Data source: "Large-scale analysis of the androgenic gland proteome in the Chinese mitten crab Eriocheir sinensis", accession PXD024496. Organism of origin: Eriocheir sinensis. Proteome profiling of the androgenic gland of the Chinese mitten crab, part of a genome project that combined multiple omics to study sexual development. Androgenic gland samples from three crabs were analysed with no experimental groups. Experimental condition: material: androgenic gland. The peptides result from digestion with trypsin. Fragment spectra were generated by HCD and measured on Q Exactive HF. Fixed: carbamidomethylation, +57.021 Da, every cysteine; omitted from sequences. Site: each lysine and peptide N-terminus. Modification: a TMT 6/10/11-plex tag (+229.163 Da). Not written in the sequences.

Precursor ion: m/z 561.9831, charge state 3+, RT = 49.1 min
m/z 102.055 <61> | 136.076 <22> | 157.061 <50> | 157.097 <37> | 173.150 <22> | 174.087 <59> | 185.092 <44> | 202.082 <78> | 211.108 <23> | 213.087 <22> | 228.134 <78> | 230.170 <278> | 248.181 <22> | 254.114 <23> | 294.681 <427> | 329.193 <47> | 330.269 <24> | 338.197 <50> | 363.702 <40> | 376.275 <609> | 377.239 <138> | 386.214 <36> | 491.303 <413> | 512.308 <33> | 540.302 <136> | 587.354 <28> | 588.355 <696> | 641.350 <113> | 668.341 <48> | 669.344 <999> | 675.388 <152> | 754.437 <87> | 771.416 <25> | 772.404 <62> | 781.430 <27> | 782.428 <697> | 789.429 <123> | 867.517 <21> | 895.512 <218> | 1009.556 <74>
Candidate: FYEILNSPDK, 0.99
Mods: only the fixed ones
Precursor mass error: -0.6 ppm
Bond coverage: 9 of 9
Annotated peaks: 102.055 (imm(E)); 136.076 (imm(Y)); 157.097 (internal-SP-CO); 174.087 (internal-NS-CO); 185.092 (internal-SP); 202.082 (internal-NS); 213.087 (internal-PD); 228.134 (internal-LN); 230.170 (intact tag); 294.681 (y3 2+); 329.193 (y4-H2O 2+); 338.197 (y4 2+); 376.275 (y1); 377.239 (b1); 386.214 (y5-H2O 2+); 491.303 (y2); 512.308 (a2); 540.302 (b2); 588.355 (y3); 641.350 (a3); 669.344 (b3); 675.388 (y4); 754.437 (a4); 771.416 (y5-H2O); 772.404 (y5-NH3); 782.428 (b4); 789.429 (y5); 867.517 (a5); 895.512 (b5); 1009.556 (b6)